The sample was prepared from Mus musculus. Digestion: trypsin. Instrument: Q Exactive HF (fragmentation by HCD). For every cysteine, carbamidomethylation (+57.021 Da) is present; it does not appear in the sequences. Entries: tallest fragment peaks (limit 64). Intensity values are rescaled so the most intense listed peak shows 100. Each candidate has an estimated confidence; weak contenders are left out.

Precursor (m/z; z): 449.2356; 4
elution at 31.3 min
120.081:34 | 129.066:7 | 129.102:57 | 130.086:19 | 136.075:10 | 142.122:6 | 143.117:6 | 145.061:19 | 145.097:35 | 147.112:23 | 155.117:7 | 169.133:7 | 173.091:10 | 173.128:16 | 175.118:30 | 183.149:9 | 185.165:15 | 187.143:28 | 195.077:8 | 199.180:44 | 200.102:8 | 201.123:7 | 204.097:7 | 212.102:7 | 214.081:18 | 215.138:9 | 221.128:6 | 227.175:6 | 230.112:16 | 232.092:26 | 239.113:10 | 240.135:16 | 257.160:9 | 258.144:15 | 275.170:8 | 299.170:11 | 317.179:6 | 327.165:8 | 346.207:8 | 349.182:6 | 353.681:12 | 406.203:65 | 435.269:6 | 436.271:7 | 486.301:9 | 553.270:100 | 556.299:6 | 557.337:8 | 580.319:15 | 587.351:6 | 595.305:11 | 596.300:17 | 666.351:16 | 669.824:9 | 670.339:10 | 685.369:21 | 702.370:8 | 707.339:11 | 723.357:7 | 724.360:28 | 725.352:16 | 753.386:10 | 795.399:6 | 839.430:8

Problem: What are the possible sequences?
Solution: LITQTFNHHN[Deamidated]QLAQK
Conf.: probable

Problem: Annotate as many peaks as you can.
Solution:
* 147.112 = y_1+
* 275.170 = y_2+
* 346.207 = y_3+
* 587.351 = y_5+
* 702.370 = y_6+
* 839.430 = y_7+
* 669.824 = y_11++
* 227.175 = b_2+
* 557.337 = b_5+
* 129.102 = y_1-H2O+
* 130.086 = y_1-NH3+
* 257.160 = y_2-H2O+
* 258.144 = y_2-NH3+
* 725.352 = y_12-NH3++
* 199.180 = a_2+
* 120.081 = immonium F

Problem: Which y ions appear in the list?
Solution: y1, y2, y3, y5, y6, y7 and y11.

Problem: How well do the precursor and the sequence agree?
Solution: Calculation gives m/z 449.2378, hence an error of -4.9 ppm.

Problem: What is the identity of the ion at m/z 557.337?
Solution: Ion: b_5+. m/z: 557.337. Corresponds to the first 5 residues (LITQT), charge 1+.

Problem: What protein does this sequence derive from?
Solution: Nuclear migration protein nudC (Nudc, O35685), residues 54 to 68.